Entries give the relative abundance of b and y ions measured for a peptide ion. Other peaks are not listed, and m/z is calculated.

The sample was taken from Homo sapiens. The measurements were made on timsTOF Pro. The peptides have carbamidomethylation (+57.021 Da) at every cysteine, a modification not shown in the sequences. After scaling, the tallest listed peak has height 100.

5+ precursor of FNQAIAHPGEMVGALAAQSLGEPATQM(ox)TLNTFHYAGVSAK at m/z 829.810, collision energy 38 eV
305.182; 53% y3
348.190; 96% y7 2+
390.177; 42% b3
461.214; 38% b4
532.309; 38% y6
648.314; 74% b12 2+
712.343; 48% b14 2+
768.885; 100% b15 2+
782.394; 41% b7
832.431; 29% y8
842.412; 18% y15 2+
976.980; 64% y18 2+
979.500; 38% y9
1070.012; 45% y20 2+
1097.042; 72% b22 2+
1126.554; 60% y21 2+

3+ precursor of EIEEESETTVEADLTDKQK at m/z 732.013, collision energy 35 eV
275.171; 40% y2
372.177; 89% b3
403.266; 68% y3
424.230; 8% y7 2+
501.219; 52% b4
524.269; 54% y9 2+
573.804; 47% y10 2+
619.341; 42% y5
630.262; 71% b5
674.851; 74% y12 2+
732.425; 35% y6
739.373; 48% y13 2+
782.889; 70% y14 2+
847.410; 100% y15 2+
847.452; 60% y7
911.931; 63% y16 2+
918.489; 26% y8
976.453; 66% y17 2+
1047.532; 60% y9
1146.600; 58% y10
1462.607; 15% b13

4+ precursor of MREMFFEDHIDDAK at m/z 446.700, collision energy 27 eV
288.149; 50% b2
407.190; 54% y7 2+
417.191; 56% b3
448.204; 100% y4
471.712; 82% y8 2+
545.246; 61% y9 2+
548.232; 24% b4
561.288; 78% y5
695.300; 92% b5
698.347; 57% y6
813.374; 21% y7
942.416; 23% y8